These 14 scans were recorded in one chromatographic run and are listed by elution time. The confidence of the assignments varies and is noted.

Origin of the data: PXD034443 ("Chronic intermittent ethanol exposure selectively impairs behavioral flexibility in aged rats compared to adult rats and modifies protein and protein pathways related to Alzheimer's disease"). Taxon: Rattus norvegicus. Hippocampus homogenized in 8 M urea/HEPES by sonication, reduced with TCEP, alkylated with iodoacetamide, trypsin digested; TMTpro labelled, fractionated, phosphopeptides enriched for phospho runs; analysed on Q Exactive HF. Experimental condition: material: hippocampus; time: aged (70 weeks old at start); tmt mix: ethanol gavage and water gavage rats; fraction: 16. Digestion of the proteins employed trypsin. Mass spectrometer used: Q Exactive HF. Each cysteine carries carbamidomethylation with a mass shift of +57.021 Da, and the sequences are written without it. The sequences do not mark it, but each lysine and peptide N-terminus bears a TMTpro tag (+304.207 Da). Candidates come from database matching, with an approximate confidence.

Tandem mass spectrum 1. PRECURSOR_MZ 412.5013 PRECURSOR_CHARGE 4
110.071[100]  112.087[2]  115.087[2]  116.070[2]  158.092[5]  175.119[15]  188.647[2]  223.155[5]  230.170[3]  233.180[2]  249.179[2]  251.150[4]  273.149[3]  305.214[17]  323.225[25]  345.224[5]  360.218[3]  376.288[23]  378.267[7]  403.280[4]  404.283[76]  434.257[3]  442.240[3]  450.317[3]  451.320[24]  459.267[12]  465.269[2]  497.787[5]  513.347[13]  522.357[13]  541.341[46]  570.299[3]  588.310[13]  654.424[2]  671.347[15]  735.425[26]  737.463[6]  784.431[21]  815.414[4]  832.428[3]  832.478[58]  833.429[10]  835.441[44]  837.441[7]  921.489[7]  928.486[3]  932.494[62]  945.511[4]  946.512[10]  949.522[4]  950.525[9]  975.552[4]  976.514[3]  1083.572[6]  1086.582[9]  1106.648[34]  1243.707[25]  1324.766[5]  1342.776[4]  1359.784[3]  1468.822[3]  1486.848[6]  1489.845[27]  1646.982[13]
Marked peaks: none made
Suggested sequence: unidentified

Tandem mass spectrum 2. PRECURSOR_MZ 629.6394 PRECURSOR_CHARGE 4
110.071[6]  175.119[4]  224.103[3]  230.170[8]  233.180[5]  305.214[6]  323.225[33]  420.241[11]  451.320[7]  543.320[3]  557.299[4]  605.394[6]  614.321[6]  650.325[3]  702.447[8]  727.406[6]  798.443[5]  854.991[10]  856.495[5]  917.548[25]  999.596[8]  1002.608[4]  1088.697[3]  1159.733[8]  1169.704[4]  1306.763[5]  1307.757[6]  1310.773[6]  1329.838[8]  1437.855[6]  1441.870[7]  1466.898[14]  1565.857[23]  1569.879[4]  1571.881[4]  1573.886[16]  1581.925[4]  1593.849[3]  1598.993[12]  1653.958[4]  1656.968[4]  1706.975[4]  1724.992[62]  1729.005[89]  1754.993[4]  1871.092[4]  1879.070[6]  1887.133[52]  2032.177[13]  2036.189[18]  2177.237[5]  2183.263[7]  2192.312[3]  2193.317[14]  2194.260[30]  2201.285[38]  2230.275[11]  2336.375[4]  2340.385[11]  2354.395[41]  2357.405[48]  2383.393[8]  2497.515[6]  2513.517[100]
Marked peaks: none made
Suggested sequence: no confident match

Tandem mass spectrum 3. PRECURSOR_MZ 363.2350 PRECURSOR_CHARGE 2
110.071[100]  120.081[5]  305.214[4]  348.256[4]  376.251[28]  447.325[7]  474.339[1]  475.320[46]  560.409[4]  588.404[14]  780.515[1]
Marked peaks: none made
Suggested sequence: no reliable match

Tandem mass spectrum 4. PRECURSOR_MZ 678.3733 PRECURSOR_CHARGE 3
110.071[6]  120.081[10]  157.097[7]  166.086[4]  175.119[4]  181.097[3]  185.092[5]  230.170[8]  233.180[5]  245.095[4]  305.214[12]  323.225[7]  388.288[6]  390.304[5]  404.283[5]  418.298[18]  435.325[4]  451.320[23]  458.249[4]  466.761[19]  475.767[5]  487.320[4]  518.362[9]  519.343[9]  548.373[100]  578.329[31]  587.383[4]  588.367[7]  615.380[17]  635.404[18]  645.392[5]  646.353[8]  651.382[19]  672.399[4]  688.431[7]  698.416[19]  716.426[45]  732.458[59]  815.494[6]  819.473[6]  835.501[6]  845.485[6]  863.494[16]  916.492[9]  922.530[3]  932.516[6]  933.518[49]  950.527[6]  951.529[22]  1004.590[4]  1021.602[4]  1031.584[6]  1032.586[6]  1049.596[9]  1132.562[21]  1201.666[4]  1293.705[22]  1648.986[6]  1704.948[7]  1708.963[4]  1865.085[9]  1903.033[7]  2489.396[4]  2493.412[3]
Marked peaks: none made
Suggested sequence: no reliable match

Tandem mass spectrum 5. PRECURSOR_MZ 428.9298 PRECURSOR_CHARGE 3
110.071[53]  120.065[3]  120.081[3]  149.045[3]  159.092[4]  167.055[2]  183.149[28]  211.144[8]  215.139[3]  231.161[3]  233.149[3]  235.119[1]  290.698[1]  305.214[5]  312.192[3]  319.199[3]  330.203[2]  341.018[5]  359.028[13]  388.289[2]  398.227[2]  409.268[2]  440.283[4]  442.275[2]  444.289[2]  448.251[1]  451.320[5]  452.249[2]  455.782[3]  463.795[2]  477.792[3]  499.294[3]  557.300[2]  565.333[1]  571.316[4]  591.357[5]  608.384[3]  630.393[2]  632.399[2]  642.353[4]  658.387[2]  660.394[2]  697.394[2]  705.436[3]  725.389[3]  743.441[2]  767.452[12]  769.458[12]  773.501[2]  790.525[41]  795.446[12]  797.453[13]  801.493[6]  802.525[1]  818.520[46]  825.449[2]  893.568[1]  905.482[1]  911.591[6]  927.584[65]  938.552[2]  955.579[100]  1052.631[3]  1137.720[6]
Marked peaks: none made
Suggested sequence: no confident match

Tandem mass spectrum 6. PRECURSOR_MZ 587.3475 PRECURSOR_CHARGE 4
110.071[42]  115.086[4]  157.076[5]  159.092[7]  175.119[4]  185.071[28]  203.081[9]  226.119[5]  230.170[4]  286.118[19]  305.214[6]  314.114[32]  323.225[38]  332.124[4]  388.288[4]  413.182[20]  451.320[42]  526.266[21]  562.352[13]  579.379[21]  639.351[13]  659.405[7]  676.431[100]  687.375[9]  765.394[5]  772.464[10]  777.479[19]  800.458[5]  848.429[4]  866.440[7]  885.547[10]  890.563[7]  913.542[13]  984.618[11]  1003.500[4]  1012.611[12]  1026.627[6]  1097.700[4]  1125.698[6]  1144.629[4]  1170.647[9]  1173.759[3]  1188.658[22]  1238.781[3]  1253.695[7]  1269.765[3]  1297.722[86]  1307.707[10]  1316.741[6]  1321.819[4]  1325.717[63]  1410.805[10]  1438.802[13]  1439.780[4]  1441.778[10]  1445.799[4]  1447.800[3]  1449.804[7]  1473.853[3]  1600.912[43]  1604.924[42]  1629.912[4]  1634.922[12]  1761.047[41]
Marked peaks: none made
Suggested sequence: unknown

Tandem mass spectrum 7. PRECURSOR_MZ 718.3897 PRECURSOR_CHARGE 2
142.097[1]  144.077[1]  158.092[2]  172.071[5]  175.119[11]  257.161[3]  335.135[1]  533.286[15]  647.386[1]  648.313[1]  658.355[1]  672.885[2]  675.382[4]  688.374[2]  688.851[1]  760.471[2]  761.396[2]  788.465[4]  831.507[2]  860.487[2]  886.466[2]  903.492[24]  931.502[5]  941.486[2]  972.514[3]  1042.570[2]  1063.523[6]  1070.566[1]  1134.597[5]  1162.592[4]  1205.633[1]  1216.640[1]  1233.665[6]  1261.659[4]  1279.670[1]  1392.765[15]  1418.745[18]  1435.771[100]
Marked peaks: none made
Suggested sequence: no peptide assigned

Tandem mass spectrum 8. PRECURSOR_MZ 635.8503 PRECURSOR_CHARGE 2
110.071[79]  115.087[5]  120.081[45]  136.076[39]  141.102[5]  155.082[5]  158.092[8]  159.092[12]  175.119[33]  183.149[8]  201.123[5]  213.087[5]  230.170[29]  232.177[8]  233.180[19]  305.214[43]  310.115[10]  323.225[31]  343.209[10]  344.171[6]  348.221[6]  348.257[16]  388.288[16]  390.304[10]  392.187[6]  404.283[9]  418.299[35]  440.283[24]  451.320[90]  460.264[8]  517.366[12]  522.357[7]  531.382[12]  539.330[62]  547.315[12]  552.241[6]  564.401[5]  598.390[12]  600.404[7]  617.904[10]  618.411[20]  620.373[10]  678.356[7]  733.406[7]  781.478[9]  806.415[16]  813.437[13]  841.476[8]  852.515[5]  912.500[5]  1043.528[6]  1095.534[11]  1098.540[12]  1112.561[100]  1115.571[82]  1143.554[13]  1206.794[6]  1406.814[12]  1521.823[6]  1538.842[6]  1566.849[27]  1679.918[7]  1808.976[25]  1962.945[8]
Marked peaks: none made
Suggested sequence: unidentified

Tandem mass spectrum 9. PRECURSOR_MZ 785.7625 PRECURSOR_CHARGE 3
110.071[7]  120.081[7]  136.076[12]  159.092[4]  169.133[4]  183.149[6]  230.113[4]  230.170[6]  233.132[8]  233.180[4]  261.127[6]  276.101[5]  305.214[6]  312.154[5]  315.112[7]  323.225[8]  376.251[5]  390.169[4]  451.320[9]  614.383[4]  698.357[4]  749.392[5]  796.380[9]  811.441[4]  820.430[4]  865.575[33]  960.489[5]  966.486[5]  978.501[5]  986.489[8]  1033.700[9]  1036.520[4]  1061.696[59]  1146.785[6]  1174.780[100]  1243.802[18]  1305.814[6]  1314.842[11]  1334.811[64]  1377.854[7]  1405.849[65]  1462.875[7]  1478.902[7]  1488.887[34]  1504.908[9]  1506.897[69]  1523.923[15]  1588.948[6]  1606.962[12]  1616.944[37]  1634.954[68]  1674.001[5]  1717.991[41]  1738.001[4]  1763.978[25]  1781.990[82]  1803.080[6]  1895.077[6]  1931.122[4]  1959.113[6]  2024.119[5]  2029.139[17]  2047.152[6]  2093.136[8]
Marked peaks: none made
Suggested sequence: no confident match

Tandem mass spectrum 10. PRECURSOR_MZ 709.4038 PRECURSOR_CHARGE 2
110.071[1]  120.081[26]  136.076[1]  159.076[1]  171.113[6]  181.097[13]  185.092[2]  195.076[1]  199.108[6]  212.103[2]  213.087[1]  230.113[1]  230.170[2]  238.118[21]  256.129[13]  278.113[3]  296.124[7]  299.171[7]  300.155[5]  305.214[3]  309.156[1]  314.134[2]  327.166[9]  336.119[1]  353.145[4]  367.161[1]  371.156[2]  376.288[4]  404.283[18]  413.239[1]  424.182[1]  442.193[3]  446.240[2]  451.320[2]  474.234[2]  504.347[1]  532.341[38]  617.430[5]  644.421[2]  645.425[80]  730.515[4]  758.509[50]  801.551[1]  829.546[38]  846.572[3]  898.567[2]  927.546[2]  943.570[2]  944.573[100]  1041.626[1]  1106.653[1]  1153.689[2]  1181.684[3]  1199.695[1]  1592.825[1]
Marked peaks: none made
Suggested sequence: no reliable match

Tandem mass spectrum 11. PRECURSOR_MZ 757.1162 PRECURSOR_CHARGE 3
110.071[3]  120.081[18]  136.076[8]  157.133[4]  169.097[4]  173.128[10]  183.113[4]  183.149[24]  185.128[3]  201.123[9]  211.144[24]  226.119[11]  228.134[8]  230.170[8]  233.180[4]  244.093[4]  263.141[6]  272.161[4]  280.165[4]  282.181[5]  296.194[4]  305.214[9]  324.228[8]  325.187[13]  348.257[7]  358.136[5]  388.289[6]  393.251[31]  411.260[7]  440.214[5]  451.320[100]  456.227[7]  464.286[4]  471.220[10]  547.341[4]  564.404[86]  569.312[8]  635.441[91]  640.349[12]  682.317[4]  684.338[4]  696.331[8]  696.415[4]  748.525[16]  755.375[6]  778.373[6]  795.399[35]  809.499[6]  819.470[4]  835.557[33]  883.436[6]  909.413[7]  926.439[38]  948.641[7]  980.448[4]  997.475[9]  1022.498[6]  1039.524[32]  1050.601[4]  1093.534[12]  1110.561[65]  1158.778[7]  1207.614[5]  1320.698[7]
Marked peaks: none made
Suggested sequence: unassigned

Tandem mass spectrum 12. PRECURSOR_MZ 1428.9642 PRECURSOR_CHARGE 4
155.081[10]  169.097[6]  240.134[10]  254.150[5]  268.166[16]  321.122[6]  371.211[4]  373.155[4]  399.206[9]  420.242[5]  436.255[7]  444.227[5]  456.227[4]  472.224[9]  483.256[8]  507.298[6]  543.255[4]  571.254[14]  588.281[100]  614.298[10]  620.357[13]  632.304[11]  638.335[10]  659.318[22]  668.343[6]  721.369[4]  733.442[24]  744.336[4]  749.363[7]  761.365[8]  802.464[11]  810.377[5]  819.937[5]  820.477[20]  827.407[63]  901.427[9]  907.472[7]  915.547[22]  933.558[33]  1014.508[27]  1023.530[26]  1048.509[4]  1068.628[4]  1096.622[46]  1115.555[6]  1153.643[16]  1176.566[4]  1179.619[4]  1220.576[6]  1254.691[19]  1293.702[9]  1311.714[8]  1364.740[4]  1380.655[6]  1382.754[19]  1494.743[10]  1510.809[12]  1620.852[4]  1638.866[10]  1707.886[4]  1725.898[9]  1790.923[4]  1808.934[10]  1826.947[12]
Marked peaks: none made
Suggested sequence: not identified

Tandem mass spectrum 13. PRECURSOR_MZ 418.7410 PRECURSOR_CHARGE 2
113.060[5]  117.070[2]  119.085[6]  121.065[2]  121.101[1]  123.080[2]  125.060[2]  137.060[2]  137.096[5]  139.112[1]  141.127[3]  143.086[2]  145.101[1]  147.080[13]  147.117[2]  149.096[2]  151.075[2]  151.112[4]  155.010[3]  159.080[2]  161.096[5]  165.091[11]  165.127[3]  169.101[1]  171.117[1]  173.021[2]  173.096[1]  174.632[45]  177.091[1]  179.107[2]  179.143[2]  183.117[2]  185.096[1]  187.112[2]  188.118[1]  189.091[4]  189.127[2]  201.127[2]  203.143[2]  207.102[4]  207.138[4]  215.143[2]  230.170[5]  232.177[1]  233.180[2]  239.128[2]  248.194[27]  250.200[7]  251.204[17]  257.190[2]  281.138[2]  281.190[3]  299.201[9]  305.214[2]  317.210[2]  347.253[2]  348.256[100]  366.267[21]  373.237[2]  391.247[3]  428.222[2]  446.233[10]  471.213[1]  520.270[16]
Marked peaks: none made
Suggested sequence: unassigned

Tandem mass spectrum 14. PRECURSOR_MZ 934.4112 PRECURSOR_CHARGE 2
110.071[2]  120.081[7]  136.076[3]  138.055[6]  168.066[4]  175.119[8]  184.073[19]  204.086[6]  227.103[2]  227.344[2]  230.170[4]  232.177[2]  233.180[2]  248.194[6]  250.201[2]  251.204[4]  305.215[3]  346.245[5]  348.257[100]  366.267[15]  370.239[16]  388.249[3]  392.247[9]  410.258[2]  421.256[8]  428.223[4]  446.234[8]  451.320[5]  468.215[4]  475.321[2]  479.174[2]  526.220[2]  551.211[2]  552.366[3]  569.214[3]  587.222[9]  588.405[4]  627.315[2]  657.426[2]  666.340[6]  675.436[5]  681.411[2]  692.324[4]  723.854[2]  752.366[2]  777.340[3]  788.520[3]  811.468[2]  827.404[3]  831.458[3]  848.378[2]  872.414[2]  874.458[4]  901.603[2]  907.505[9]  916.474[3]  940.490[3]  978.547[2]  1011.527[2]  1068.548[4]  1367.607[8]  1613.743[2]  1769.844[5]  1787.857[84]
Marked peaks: none made
Suggested sequence: not identified